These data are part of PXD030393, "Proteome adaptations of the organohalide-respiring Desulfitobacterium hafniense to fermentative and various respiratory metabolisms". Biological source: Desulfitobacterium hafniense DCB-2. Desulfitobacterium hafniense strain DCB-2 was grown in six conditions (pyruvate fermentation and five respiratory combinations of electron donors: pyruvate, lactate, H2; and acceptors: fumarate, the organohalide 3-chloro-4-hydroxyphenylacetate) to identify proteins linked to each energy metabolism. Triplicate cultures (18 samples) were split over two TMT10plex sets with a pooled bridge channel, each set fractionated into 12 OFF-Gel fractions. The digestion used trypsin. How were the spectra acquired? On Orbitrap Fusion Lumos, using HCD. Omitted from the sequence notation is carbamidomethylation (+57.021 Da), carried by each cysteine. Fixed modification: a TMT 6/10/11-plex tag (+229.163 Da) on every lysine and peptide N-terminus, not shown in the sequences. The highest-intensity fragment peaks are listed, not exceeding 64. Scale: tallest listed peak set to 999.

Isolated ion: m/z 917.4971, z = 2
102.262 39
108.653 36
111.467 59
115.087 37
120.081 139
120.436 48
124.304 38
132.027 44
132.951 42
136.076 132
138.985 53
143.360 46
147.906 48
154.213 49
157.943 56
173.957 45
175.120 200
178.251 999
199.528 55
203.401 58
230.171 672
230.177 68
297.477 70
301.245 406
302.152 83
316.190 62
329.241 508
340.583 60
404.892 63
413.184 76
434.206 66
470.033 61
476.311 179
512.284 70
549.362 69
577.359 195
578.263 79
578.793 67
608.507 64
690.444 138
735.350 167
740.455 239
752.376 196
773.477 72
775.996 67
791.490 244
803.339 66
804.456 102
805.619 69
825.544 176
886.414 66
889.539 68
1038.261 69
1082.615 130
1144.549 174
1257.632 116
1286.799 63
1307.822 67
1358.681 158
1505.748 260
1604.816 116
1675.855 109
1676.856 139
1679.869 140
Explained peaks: 175.120 y1 +R, 752.376 y6, 1144.549 y9 +TYQ, 1257.632 y10 +L, 1358.681 y11 +T, 1505.748 y12 +F, 329.241 b1 +V, 476.311 b2 +F, 577.359 b3 +T, 690.444 b4 +L, 791.490 b5 +T, 1082.615 b7 +YQ, 434.206 y3-NH3, 735.350 y6-NH3, 773.477 b5-H2O, 301.245 a1, 549.362 a3, 302.152 internal PGF, 316.190 internal TLT, 578.263 internal PGFFE, 120.081 imm(F), 136.076 imm(Y), 230.171 cleaved tag
Match: VFTLTYQPGFFER, very high
Mods: only the fixed ones
Mass error: +7.2 ppm
Backbone bonds with an ion: 7 of 12
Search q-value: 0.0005
Taxon: Desulfitobacterium hafniense